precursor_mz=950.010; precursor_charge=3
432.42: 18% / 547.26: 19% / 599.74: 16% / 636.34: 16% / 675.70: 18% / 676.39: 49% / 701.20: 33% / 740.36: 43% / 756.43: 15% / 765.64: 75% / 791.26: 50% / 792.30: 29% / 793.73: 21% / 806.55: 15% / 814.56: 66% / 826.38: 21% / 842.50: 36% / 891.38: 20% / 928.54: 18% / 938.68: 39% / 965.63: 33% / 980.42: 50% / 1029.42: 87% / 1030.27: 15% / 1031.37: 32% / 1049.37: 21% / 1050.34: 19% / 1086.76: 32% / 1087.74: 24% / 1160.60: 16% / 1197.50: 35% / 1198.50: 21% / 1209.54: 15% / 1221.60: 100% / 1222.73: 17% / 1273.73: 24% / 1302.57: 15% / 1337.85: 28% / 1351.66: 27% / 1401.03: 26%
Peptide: RGVTGGS(+79.97)DEEEGDEEGDEEDEDEGAR - 60%; alternatively RGVT(+79.97)GGSDEEEGDEEGDEEDEDEGAR - 40%
Assignments (best match): y4+ = 432.42 | y5+ = 547.26 | b13-H3PO4++ = 636.34 | y12++ = 675.70 | y6+ = 676.39 | b14-H3PO4++ = 701.20 | y13++ = 740.36 | b15-H3PO4++ = 765.64 | y7+ = 791.26 | y7+ isotope = 792.30 | b16-H3PO4++ = 793.73 | b15++ = 814.56 | y15++ = 826.38 | b19-H3PO4++ = 980.42 | b19++ = 1029.42 | y9+ = 1049.37 | b20++ = 1086.76 | b11+ = 1197.50 | b11+ isotope = 1198.50 | y11+ = 1221.60 | y11+ isotope = 1222.73 | b23++ = 1273.73 | b25++ or y25-H2O++ = 1337.85

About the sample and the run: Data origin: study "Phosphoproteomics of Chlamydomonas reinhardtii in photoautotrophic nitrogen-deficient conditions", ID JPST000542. The sample: organism: Chlamydomonas reinhardtii; material: cells; genotype: wild type; medium: photoautotrophic, nitrogen-deficient, air with 5% CO2. Enzyme: trypsin. The spectra were recorded on LTQ Orbitrap. Fragment masses are of low resolution, good to about 0.5 m/z.